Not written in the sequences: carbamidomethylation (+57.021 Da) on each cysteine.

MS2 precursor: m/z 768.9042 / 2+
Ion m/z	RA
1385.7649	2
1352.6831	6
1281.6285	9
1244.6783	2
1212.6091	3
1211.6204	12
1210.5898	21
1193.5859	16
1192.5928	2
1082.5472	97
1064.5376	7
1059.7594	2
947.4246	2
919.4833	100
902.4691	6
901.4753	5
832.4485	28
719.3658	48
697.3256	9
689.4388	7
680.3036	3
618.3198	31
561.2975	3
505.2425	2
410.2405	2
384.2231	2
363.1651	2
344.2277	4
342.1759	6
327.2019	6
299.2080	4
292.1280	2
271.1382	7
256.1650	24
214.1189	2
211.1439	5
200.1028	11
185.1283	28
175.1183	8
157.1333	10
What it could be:
- IAAAQYSLTGSEVAR | 99%
Modifications: none
Calculated mass: 1535.7944 Da
Mass error: -0.3 ppm
Backbone bonds with an ion: 11 of 14
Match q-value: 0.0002
Measured neutral mass: 1535.794 Da
Labelled peaks:
157.1333,a2
175.1183,y1
185.1283,b2
200.1028,internal-AQ
214.1189,internal-AAA
256.1650,b3
271.1382,internal-AAQ
292.1280,internal-QY
299.2080,a4
327.2019,b4
342.1759,internal-AAAQ
363.1651,internal-AQY
561.2975,y5
618.3198,b6
719.3658,y7
832.4485,y8
901.4753,b9-H2O
902.4691,b9-NH3
919.4833,b9
1064.5376,y10-H2O
1082.5472,y10
1192.5928,b12
1193.5859,y11-NH3
1210.5898,y11
1281.6285,y12
1352.6831,y13

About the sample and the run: Sample conditions: organism: Carassius carassius. Protein digestion was performed with trypsin. Data were collected on Q Exactive.